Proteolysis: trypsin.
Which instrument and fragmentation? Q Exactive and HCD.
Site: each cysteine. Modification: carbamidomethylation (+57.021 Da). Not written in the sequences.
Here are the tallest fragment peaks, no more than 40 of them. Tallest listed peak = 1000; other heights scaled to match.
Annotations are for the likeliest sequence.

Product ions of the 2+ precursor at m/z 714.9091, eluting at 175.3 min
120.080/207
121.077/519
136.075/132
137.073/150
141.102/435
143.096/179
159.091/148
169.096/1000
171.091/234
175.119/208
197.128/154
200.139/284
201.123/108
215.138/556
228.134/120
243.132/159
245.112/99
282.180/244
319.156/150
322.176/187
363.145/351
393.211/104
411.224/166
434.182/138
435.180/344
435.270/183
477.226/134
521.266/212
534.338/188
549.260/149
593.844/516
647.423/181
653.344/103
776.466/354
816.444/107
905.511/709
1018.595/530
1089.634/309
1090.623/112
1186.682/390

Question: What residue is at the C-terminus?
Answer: R, that is, arginine.

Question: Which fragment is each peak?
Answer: F immonium = 120.080; int(PA-28) = 141.102; int(PA) = 169.096; y1 = 175.119; a2 = 215.138; b2 = 243.132; int(LPA) = 282.180; b3-18 = 322.176; b4-18 = 393.211; b4 = 411.224; y3 = 435.270; y4 = 534.338; y10^2 = 593.844; y5 = 647.423; b6 = 653.344; y6 = 776.466; y7 = 905.511; y8 = 1018.595; y9 = 1089.634; y10 = 1186.682

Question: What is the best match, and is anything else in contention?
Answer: ELPAIEELVFLR (prob. 99%)